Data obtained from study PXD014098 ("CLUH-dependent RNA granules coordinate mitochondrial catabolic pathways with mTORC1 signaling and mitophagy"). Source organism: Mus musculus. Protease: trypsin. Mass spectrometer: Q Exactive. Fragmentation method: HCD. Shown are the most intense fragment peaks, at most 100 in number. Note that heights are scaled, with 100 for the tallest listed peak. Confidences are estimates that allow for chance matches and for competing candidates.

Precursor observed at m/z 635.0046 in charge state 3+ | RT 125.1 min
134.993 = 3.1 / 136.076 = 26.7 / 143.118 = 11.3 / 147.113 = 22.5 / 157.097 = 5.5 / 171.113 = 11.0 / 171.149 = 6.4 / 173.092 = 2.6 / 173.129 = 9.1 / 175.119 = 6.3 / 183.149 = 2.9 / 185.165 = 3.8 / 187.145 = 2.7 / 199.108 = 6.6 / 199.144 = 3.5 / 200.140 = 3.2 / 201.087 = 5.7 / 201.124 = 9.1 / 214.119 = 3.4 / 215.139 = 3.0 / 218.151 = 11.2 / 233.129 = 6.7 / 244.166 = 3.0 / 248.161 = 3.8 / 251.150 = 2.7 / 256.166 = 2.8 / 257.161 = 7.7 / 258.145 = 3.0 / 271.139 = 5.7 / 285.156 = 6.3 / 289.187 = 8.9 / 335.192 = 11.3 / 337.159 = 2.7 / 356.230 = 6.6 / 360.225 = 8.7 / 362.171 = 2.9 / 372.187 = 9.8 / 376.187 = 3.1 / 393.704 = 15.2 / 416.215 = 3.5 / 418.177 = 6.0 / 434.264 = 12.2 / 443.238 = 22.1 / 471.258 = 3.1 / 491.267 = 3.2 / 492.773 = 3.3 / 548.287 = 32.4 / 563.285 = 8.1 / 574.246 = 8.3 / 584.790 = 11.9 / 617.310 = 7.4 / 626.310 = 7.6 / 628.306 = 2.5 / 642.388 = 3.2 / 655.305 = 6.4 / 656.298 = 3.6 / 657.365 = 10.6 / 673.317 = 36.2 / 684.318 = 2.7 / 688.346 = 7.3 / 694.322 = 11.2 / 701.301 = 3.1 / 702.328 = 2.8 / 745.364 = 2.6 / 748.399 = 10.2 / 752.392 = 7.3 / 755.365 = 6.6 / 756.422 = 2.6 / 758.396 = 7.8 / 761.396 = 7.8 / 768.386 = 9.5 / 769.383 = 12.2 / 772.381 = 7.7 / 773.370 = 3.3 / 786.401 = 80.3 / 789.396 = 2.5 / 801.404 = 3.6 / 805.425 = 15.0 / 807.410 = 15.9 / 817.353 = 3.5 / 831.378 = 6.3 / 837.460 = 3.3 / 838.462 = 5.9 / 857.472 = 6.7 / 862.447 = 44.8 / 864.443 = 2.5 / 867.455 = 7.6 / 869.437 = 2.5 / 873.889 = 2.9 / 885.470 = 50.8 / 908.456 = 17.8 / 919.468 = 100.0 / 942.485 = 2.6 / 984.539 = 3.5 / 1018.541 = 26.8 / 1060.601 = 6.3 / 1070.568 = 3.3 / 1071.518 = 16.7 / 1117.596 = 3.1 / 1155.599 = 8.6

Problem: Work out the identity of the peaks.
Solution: 919.47: y11 | 786.40: b7 | 885.47: b8 | 862.45: y10 | 673.32: b6 | 548.29: y6 | 1018.54: y12 | 147.11: y1 | 443.24: b8++ | 393.70: b7++ | 805.43: y9 | 143.12: int. GI-CO | 218.15: y2 | 171.11: int. GI | 748.40: y8 | 372.19: b3 | 768.39: b7-H2O | 201.12: y2-NH3 | 289.19: y3 | 360.23: y4 | 1155.60: b12 | 574.25: b5 | 867.46: b8-H2O | 617.31: y7-H2O | 857.47: a8 | 171.15: int. VV-CO | 655.31: b6-H2O | 285.16: int. GGGI | 271.14: int. VGGG | 157.10: int. VG | 199.14: int. VV | 984.54: b9 | 214.12: int. VGG | 492.77: b9++ | 200.14: y2-H2O | 491.27: y5 | 1117.60: y13 | 258.15: int. GIS | 256.17: int. VVG | 337.16: b6++

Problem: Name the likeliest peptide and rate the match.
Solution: (ac)-SNKSDVIVVGGGISGMAAAK
How sure: 99%

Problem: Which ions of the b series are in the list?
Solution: b3, b5, b6, b7, b8, b9 and b12.